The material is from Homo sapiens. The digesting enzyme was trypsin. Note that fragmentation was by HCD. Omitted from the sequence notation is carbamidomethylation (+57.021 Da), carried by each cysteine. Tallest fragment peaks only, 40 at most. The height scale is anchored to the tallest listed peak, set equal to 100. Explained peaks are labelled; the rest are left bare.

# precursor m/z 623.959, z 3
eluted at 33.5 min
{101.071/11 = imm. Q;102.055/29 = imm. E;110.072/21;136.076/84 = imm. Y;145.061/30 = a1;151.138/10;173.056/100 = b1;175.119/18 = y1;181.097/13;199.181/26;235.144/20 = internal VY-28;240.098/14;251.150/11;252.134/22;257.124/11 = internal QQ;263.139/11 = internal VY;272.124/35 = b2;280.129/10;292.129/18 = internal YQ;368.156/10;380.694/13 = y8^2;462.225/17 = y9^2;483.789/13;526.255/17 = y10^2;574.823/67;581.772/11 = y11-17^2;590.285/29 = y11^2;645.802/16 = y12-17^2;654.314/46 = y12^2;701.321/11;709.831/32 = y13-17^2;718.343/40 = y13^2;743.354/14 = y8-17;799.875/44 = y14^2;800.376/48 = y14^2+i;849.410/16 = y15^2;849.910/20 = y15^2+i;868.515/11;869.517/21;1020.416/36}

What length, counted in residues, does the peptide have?
The peptide has 16 residues.

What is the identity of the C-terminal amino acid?
Arginine (R).

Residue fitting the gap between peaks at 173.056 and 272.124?
The residue mass of valine (V) is 99.068, which matches the gap of 99.068.

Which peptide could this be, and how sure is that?
1. (+43.01)-EVYQQQQYGSGGRGNR (confidence 99%)

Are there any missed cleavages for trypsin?
No cut occurred after R13, so the count is 1.